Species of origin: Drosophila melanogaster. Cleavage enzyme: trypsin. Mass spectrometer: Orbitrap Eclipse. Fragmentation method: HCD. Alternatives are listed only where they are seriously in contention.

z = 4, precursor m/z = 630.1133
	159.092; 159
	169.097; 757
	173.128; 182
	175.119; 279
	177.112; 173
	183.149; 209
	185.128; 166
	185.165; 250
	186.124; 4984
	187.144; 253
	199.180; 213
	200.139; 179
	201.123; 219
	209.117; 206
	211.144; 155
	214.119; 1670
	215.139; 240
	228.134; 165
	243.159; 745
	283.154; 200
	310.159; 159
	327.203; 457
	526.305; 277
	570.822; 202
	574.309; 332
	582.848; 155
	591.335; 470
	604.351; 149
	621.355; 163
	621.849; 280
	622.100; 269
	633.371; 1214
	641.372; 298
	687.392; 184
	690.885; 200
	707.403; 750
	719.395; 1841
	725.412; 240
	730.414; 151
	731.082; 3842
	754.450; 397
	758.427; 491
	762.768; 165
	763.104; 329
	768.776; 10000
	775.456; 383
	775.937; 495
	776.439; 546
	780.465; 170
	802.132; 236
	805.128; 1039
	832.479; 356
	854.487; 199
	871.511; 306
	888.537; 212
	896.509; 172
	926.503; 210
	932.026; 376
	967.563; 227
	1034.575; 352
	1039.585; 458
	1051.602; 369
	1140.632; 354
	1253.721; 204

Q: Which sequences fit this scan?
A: NVIATRAQLIGDTIYLALPRYR
ID confidence: 99%
Close rivals: none in contention

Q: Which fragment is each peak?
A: 175.119 y1, 183.149 internal LP-CO, 185.128 internal IA, 186.124 a2, 187.144 internal TI-CO, 211.144 internal LP, 214.119 b2, 215.139 internal TI, 327.203 b3, 526.305 y8++, 574.309 y4-NH3, 582.848 y9++, 591.335 y4, 633.371 y10++, 687.392 y5-NH3, 690.885 y11++, 707.403 y18+++, 719.395 y12++, 725.412 b14-NH3++, 731.082 y19+++, 758.427 y6-NH3, 768.776 y20+++, 775.456 y6, 775.937 y13++, 776.439 y13++ isotope, 832.479 y14++, 854.487 b8, 871.511 y7-NH3, 888.537 y7, 896.509 y15++, 932.026 y16++, 967.563 b9, 1034.575 y8-NH3, 1051.602 y8